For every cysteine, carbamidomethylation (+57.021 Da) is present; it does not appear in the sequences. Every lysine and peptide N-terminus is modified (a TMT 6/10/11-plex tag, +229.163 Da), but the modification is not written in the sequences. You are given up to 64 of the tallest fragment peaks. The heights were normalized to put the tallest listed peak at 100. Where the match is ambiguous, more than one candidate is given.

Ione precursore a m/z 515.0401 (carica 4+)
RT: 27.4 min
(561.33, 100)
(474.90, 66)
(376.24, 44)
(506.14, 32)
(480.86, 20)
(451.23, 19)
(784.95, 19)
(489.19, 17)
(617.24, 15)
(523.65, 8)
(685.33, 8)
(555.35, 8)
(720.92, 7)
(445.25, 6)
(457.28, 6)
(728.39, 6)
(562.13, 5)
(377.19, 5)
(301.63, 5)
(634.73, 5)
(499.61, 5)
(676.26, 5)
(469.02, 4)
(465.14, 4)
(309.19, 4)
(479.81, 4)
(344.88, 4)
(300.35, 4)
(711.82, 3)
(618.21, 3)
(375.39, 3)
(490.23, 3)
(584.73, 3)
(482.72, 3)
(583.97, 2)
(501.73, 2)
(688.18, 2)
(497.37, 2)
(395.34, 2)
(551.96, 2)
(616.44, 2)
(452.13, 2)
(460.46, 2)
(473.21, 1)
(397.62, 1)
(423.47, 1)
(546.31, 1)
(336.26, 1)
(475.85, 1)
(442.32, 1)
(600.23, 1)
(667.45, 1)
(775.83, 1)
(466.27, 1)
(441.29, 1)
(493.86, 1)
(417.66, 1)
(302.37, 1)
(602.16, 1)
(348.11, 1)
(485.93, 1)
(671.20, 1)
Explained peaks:
376.24  y1
784.95  b13++
489.19  y2
617.24  y3
685.33  b11++
720.92  b12++
377.19  y1 isotope
634.73  b10++
618.21  y3 isotope
490.23  y2 isotope
Proposed sequence: HQAEVSGTQTTAQLK
Posterior probability: 99%
Formula: C82[13C]8H151N23[15N]2O29
Precursor error: -0.3 ppm
Bond coverage: 5 of 14
Source protein: Neuronal cell adhesion molecule (Nrcam, Q810U4)
Protein positions: 690-704
Species: Mus musculus

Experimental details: The biological material was derived from Mus musculus. The protein sample was treated with trypsin for digestion. Frag. method: CID. Fragment m/z values are accurate only to about 0.5.